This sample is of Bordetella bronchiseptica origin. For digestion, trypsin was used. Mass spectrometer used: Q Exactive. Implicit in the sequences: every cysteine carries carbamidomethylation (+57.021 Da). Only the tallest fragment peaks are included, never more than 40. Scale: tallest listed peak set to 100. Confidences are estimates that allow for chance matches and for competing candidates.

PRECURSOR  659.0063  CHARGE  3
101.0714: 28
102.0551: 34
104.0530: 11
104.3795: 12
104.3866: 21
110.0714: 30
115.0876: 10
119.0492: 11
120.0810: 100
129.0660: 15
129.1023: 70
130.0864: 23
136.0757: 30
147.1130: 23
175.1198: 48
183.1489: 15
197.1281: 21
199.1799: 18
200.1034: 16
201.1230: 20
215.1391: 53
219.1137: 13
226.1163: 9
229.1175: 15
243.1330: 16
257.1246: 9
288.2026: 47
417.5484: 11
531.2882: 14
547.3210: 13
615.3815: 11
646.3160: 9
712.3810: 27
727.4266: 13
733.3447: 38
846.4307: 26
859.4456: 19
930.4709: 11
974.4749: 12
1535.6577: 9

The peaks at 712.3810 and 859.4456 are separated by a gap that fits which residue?
The interval measures 147.0646 and matches phenylalanine (F), residue mass 147.0684.

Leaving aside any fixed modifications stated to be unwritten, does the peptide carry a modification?
No, none to report.

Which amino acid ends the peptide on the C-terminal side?
R (arginine).

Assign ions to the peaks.
m/z 175.1198: y(1)
m/z 288.2026: y(2)
m/z 531.2882: y(4)
m/z 646.3160: y(5)
m/z 733.3447: y(6)
m/z 846.4307: y(7)
m/z 974.4749: y(8)
m/z 712.3810: b(7)
m/z 859.4456: b(8)
m/z 226.1163: b(2)-17
m/z 101.0714: imm(Q)
m/z 104.0530: imm(M)
m/z 120.0810: imm(F)

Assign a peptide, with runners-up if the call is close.
KNPIMGAFAAQLSDQDIR (prob. 99%)

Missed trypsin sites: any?
The peptide has 1, after K1.

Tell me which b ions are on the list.
b7 and b8.

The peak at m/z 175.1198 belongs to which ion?
m/z 175.1198 is assigned as y(1), that is, the last residue (R), charge 1+.